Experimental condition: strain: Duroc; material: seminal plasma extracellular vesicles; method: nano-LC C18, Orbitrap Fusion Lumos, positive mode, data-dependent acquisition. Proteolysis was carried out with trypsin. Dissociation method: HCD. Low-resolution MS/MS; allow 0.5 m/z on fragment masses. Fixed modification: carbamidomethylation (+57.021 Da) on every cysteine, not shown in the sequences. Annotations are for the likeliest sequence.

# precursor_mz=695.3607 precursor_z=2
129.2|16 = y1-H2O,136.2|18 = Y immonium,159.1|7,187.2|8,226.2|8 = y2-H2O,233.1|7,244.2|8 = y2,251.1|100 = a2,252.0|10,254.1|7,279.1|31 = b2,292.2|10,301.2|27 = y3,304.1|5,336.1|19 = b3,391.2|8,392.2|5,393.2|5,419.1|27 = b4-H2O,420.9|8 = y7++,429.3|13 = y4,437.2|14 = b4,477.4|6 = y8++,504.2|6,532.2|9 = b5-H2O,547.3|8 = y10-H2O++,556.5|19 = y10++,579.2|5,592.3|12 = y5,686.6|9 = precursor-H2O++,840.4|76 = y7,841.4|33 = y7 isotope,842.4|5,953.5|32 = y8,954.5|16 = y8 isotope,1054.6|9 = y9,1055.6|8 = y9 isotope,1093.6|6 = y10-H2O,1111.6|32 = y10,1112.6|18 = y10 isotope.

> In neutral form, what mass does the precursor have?
With 1.00728 as the proton mass, (m/z − 1.00728) × 2 = 1388.707 Da.

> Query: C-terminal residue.
Lysine, symbol K.

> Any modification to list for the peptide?
No modification to report.

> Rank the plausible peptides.
  DYGTIFTYKGPK, probability 99%

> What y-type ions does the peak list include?
y2, y3, y4, y5, y7, y8, y9 and y10.

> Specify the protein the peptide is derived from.
Major seminal plasma glycoprotein PSP-I (P35495), residues 37 to 48; number of other genes with the same peptide: 5.